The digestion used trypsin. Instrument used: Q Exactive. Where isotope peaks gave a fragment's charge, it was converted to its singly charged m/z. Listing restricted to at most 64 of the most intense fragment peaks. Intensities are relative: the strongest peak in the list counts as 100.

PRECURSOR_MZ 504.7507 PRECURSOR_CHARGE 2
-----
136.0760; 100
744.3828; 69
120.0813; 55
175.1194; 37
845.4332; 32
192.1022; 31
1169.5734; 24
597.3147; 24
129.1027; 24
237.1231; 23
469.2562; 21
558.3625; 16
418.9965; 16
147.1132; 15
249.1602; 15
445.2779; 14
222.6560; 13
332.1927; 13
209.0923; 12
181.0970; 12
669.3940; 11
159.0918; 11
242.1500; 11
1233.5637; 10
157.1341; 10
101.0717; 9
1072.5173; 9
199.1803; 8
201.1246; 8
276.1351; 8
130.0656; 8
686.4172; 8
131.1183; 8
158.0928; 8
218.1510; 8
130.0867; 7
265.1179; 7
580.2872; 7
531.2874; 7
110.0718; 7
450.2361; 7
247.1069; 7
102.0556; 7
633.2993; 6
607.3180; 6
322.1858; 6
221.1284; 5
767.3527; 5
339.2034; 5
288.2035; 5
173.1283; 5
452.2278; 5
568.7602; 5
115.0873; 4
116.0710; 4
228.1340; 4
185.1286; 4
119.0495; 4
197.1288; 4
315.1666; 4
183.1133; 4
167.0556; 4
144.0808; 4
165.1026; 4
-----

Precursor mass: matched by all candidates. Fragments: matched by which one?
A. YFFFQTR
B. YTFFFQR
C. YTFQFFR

C - YTFQFFR.

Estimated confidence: high
What each peak is: y1 = 175.12, y2 = 322.19, y3 = 469.26, y4 = 597.31, y5 = 744.38, y6 = 845.43, b2 = 265.12, y1-NH3 = 158.09, y3-NH3 = 452.23, y4-NH3 = 580.29, b2-H2O = 247.11, a2 = 237.12, FQ internal = 276.14, immonium Q = 101.07, immonium F = 120.08, immonium Y = 136.08